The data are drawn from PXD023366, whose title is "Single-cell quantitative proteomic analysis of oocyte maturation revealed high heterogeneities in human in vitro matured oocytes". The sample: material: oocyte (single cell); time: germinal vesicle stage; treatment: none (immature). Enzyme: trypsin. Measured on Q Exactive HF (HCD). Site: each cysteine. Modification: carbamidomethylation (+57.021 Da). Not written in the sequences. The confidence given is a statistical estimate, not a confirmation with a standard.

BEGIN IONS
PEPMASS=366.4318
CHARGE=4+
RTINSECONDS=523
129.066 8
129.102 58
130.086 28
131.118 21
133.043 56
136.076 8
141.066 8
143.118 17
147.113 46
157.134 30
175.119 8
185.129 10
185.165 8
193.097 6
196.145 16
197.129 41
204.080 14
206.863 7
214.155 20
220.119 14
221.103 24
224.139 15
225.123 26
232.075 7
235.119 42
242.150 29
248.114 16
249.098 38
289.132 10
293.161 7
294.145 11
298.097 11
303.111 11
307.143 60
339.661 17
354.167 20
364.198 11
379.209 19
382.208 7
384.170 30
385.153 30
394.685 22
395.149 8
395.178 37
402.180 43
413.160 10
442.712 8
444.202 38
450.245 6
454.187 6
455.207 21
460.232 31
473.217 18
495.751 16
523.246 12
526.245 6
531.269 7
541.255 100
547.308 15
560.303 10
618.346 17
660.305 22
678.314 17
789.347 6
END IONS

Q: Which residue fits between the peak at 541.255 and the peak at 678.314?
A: The observed gap, 137.059, agrees with the residue mass of histidine (H), 137.059.

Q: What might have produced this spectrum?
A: QLCAALQHPHCK
Assignment confidence: firm, 99%

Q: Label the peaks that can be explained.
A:
  147.113 y1+
  307.143 y2+
  444.202 y3+
  541.255 y4+
  678.314 y5+
  339.661 y5++
  460.232 y7++
  495.751 y8++
  531.269 y9++
  242.150 b2+
  402.180 b3+
  473.217 b4+
  129.102 y1-H2O+
  130.086 y1-NH3+
  289.132 y2-H2O+
  523.246 y4-H2O+
  789.347 y6-NH3+
  395.178 y6-NH3++
  224.139 b2-H2O+
  225.123 b2-NH3+
  384.170 b3-H2O+
  385.153 b3-NH3+
  455.207 b4-H2O+
  526.245 b5-H2O+
  214.155 a2+
  157.134 AL-CO internal
  185.129 AL internal
  204.080 CA-CO internal
  232.075 CA internal
  235.119 HP internal
  298.097 HC internal
  303.111 CAA internal
  379.209 LQH internal
  395.149 PHC internal
  450.245 ALQH internal
  133.043 Imm-C(cam)